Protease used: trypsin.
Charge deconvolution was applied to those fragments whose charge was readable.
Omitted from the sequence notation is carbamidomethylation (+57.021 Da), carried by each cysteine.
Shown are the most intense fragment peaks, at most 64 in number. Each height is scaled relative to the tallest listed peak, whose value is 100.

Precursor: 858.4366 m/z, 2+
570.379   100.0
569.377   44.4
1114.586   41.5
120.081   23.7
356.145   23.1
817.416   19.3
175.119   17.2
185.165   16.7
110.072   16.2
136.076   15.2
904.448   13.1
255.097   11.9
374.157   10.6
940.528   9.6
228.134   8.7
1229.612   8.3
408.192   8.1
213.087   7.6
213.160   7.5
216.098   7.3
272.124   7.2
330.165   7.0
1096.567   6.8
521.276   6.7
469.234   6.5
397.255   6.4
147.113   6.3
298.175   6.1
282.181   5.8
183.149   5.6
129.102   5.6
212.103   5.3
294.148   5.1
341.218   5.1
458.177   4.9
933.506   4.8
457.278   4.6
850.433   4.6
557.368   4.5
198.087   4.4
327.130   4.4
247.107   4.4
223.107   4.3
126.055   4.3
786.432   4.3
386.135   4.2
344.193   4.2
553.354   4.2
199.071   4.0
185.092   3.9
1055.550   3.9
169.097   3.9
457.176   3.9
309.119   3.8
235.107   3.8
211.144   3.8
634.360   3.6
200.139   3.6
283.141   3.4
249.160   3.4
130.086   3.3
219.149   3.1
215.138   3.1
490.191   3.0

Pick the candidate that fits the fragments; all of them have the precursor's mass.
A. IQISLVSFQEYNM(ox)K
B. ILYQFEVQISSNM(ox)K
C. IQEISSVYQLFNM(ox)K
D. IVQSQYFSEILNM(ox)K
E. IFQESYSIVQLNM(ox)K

The peptide is IVQSQYFSEILNM(ox)K (D). For the b and y ions, the match counts are 3 for A, 3 for B, 3 for C, 8 for D and 4 for E.

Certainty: confident, 99%
Annotation: Imm-F (120.081), y1-H2O+ (129.102), y1-NH3+ (130.086), Imm-Y (136.076), y1+ (147.113), a2+ (185.165), b2+ (213.160), y2+ (294.148), b3+ (341.218), y3-CH4SO+ (344.193), y3+ (408.192), y4-CH4SO+ (457.278), y4+ (521.276), y5+ (634.360), y7-CH4SO+ (786.432), y7+ (850.433), y8-CH4SO+ (933.506), y9-CH4SO+ (1096.567)